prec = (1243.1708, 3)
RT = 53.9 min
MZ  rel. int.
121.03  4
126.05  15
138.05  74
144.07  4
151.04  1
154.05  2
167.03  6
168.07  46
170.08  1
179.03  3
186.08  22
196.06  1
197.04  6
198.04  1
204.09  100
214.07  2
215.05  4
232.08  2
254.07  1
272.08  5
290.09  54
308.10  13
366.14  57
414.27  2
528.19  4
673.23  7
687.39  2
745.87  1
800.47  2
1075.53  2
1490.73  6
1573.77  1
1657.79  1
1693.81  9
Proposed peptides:
1) N[+2236.7623]STLC[+57.0215]DLC[+57.0215]IGPLK, 0.90
Modified residues: an N-glycan of composition HexNAc4Hex5NeuGc2 on N1, carbamidomethylation on C5 and carbamidomethylation on C8
Formula: C146H243N23O84S2
Monoisotopic mass: 3726.4892 Da
Mass error: +0.4 ppm
Backbone bonds with an ion: 4 of 12
Order not fixed by the main ion series: N1-L4, C5-D6, C8-I9, G10-K13
Fragment matches:
- 138.05: oxonium HexNAc fragment
- 144.07: oxonium HexNAc fragment
- 168.07: oxonium HexNAc-2H2O
- 186.08: oxonium HexNAc-H2O
- 204.09: oxonium HexNAc
- 290.09: oxonium NeuGc-H2O
- 308.10: oxonium NeuGc
- 366.14: oxonium HexHexNAc
- 414.27: y4
- 528.19: oxonium Hex2HexNAc
- 687.39: y6
- 745.87: Y0²⁺
- 800.47: y7
- 1075.53: y9
- 1490.73: Y0
- 1693.81: Y1

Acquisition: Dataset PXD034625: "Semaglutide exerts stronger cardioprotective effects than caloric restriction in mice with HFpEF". Source species: Mus musculus. Aged female mice were fed a high-fat diet with angiotensin II infusion to model HFpEF, then treated with semaglutide, vehicle or pair feeding, and compared with chow controls. Left ventricle and plasma proteomes were measured. Sample details: material: blood plasma. Proteins were proteolysed with trypsin. Precursors were fragmented using HCD.